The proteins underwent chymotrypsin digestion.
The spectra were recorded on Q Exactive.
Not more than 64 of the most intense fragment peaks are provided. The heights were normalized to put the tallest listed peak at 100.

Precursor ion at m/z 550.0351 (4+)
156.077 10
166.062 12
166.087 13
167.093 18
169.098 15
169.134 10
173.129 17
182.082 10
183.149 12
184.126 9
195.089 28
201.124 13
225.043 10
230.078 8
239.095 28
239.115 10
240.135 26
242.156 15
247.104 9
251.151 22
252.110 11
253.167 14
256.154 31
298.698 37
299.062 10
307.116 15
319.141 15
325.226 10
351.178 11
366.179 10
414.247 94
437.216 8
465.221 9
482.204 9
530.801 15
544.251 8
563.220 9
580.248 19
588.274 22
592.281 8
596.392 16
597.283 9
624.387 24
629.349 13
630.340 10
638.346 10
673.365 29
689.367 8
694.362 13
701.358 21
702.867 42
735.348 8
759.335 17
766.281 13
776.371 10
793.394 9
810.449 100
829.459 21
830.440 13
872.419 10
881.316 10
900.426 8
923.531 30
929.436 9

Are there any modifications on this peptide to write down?
Nope.

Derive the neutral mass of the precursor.
(m/z − 1.00728) × 4 = 2196.111 Da.

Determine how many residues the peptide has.
21 residues long.

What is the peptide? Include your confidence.
IRSGPIADIHTNEPVGHGVNN
Chance of being right: 0.99

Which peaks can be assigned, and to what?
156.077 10 none
166.062 12 none
166.087 13 none
167.093 18 int. GH-CO
169.098 15 none
169.134 10 none
173.129 17 none
182.082 10 none
183.149 12 none
184.126 9 none
195.089 28 int. GH
201.124 13 none
225.043 10 none
230.078 8 y_2-NH3
239.095 28 none
239.115 10 int. HT
240.135 26 none
242.156 15 none
247.104 9 y_2
251.151 22 int. IH
252.110 11 int. GHG
253.167 14 b_2-NH3
256.154 31 b_5++
298.698 37 none
299.062 10 none
307.116 15 none
319.141 15 none
325.226 10 none
351.178 11 int. VGHG
366.179 10 int. DIH
414.247 94 b_4
437.216 8 int. ADIH
465.221 9 none
482.204 9 int. HTNE
530.801 15 b_10++
544.251 8 none
563.220 9 none
580.248 19 y_6-NH3
588.274 22 none
592.281 8 none
596.392 16 a_6
597.283 9 none
624.387 24 b_6
629.349 13 none
630.340 10 none
638.346 10 b_12++
673.365 29 none
689.367 8 none
694.362 13 none
701.358 21 none
702.867 42 b_13++
735.348 8 none
759.335 17 none
766.281 13 none
776.371 10 y_8-NH3
793.394 9 y_8
810.449 100 b_8
829.459 21 none
830.440 13 none
872.419 10 none
881.316 10 none
900.426 8 none
923.531 30 b_9
929.436 9 none

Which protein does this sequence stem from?
Plastocyanin-like domain-containing protein (NITMOv2_3660, A0A0K2GHG0), residues 982 to 1002.

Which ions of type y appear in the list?
y2 and y8.